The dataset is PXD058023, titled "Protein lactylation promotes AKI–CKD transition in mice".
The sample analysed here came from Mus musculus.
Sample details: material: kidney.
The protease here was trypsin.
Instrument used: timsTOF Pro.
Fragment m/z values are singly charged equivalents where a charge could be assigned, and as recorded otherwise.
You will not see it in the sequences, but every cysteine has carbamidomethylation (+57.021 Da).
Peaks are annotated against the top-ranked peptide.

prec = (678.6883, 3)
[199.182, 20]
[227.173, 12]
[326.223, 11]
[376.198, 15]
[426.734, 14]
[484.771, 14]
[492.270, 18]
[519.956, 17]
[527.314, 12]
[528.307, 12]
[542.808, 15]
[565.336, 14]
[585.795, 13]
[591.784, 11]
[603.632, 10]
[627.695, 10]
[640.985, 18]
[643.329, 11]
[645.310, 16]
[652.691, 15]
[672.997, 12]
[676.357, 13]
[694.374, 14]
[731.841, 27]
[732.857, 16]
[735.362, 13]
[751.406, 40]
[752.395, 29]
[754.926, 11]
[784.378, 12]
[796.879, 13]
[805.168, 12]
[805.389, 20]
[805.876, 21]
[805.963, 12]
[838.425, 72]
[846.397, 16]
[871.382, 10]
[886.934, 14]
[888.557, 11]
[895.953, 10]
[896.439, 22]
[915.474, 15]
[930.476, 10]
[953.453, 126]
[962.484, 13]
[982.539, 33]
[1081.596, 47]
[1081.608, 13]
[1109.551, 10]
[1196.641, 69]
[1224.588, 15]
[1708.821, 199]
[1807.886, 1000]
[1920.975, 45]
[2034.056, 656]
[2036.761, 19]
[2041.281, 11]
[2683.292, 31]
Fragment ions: 565.336 -> y4; 694.374 -> y5 +E; 751.406 -> y6 +G; 376.198 -> y6++; 838.425 -> y7 +S; 953.453 -> y8 +D; 1109.551 -> y10 +GV; 1224.588 -> y11 +D; 731.841 -> y13++ +HT; 805.389 -> y14++ +F; 1708.821 -> y15 +V; 1807.886 -> y16 +V; 1920.975 -> y17 +I; 227.173 -> b2 +LI; 982.539 -> b9; 1081.608 -> b10 +V; 1196.641 -> b11 +D; 735.362 -> b14++ +SGE; 676.357 -> y5-H2O; 796.879 -> y14-NH3++; 846.397 -> y15-NH3++; 199.182 -> a2; 2034.056 -> parent
Sequence: LIVVFHTDGVDSGEK[hydroxyisobutyryl]GFK
How sure: high
Molecular formula: C93H144N22O29 | Theoretical neutral mass: 2033.0470 Da | Intensity explained: 82% | Cleavages seen: 13 of 17 | Taxon: Mus musculus | Neutral mass: 2033.043 Da | Residues whose order the peaks leave open: H6-T7, K15-K18